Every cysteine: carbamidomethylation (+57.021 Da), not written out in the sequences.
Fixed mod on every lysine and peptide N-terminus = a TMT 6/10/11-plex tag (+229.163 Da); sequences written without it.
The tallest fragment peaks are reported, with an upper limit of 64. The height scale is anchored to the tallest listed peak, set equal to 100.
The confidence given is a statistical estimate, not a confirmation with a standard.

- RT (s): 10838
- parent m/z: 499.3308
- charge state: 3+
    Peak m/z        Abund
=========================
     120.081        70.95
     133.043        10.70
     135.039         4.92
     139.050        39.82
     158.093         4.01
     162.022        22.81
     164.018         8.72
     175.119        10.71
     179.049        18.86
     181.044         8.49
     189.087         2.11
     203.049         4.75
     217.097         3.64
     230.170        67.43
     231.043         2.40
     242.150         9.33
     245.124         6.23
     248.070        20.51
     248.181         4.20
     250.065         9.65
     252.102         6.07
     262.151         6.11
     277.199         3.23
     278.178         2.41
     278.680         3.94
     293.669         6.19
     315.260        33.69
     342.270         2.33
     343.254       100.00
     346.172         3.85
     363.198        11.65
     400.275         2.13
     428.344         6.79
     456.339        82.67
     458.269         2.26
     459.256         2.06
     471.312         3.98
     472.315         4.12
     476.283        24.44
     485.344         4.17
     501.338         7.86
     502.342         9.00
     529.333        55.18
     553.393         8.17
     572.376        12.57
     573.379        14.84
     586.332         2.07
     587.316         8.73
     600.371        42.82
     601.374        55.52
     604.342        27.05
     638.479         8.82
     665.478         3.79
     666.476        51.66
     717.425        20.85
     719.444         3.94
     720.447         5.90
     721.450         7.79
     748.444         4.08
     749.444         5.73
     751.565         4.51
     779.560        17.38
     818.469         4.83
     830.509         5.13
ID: LIPLLLQLTSR
Match probability: 99%
Modifications: only the fixed ones
Chemical formula: C67[13C]4H127N16[15N]O17
Intensity explained: 52%
Observed mass: 1494.971 Da
Order not fixed by the main ion series: none
Fragment ions: 158.09: y1-NH3; 175.12: y1; 189.09: internal TS; 230.17: intact tag; 242.15: internal LQ; 245.12: y2-NH3; 262.15: y2; 293.67: y5-H2O^2; 315.26: a1; 343.25: b1; 346.17: y3-NH3; 363.20: y3; 428.34: a2; 456.34: b2; 458.27: y4-H2O; 459.26: y4-NH3; 476.28: y4; 553.39: b3; 586.33: y5-H2O; 587.32: y5-NH3; 604.34: y5; 638.48: a4; 666.48: b4; 717.43: y6; 751.57: a5; 779.56: b5; 830.51: y7

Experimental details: Organism(s): Homo sapiens. The sample: material: lung tissue; clinical group: never-smoker lung adenocarcinoma without EGFR or ALK alteration; extract: tryptic peptides, high-pH reversed-phase fraction, global proteome; fraction: 2. enzyme=trypsin. Spectra were recorded on Q Exactive using HCD fragmentation.